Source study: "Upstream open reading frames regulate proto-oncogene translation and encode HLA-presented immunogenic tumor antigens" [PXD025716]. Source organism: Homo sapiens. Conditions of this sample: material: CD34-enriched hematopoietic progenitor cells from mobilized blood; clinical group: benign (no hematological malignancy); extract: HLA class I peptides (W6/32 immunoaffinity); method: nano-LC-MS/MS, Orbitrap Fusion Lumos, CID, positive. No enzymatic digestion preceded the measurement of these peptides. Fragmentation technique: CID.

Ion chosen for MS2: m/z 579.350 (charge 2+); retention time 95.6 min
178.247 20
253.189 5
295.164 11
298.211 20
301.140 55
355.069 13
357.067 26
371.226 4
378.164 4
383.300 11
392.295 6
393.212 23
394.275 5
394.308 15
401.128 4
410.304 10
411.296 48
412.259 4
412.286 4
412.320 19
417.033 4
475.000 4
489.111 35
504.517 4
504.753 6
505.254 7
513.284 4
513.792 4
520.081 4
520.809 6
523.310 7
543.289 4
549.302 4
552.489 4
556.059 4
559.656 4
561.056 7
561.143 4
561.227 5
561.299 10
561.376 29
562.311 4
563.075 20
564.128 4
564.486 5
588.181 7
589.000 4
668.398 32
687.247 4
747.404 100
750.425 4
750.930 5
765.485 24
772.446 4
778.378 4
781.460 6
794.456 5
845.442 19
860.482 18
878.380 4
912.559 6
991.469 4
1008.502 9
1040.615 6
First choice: ALLLPTGVFQV
Estimated confidence: 99%
Next best: none in contention
Modifications: none
Molecular formula: C56H92N12O14
Bond coverage: 6 of 10
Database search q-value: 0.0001
Organism: Homo sapiens
Order not shown by the fragments: A1-L3, P5-T6, G7-V8
Labelled peaks:
mz,ion
298.211,b3
383.300,a4
393.212,y3
411.296,b4
549.302,y5
747.404,y7
765.485,b8
860.482,y8
912.559,b9
1040.615,b10